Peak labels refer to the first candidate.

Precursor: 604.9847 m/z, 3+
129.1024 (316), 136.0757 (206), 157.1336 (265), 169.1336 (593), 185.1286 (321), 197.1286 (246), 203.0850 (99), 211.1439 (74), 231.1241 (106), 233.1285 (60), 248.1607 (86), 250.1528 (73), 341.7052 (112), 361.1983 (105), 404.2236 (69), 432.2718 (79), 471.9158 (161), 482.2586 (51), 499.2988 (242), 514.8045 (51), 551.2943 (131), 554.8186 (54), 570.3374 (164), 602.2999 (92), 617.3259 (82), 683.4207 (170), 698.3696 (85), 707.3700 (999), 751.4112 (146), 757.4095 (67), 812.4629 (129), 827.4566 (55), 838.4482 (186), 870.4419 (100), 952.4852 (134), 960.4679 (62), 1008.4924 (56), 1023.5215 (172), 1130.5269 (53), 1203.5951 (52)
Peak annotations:
y4: 499.2988
y4++: 250.1528
y5: 570.3374
y6: 683.4207
y7: 812.4629
b8: 870.4419
b10: 1130.5269
Ranked matches:
#1 AERTGLQNMELAPVQR: probable, 90%
Modified residues: none
Molecular formula: C75H129N25O25S
Theoretical neutral mass: 1811.9312 Da
Precursor mass error: +0.6 ppm
Bonds covered: 5 of 15
Measured neutral mass: 1811.932 Da

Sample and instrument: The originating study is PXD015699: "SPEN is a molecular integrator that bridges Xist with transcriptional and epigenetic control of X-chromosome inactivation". The sample was obtained from Mus musculus. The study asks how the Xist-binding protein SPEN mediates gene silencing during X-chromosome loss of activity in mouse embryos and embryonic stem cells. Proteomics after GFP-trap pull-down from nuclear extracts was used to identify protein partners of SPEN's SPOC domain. Sample details: material: nuclear extract; extract: GFP-trap immunoprecipitate. Peptides were generated by digestion with trypsin. Setup: Q Exactive HF-X, HCD.